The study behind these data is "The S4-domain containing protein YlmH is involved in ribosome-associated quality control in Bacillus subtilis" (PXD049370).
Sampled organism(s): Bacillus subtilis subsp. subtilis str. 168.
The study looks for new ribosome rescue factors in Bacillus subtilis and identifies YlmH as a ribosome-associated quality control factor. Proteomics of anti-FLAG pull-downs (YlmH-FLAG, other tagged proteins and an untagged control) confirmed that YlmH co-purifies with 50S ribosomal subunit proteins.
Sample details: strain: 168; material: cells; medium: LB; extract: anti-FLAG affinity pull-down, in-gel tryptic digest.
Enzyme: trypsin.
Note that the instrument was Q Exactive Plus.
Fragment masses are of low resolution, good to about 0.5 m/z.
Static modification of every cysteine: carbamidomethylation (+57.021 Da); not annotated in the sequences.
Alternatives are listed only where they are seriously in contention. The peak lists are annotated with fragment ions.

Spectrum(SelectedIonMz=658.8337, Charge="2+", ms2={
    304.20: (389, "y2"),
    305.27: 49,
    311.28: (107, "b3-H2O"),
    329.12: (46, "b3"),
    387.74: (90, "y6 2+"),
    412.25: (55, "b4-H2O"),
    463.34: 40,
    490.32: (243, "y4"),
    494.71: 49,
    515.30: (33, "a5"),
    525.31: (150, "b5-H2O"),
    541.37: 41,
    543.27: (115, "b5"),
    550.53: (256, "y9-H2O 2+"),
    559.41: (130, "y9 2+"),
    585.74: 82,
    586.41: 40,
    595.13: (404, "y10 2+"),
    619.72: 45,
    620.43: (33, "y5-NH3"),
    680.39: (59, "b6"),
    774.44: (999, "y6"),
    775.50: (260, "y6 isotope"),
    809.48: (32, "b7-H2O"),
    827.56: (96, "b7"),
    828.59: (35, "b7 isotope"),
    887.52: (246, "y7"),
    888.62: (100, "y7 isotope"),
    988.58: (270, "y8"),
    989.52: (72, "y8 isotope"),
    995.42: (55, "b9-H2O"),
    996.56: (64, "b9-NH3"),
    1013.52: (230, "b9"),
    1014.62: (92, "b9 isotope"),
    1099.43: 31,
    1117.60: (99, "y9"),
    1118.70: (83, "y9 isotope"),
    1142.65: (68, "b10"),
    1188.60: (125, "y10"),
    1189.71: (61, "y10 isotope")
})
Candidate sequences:
- KAETIHFGEER (firm)
Modifications: none; Theoretical neutral mass: 1315.6521 Da; Precursor mass error: +0.6 ppm; Matched intensity: 93%; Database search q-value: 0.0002; Organism: Bacillus subtilis; Observed mass: 1315.653 Da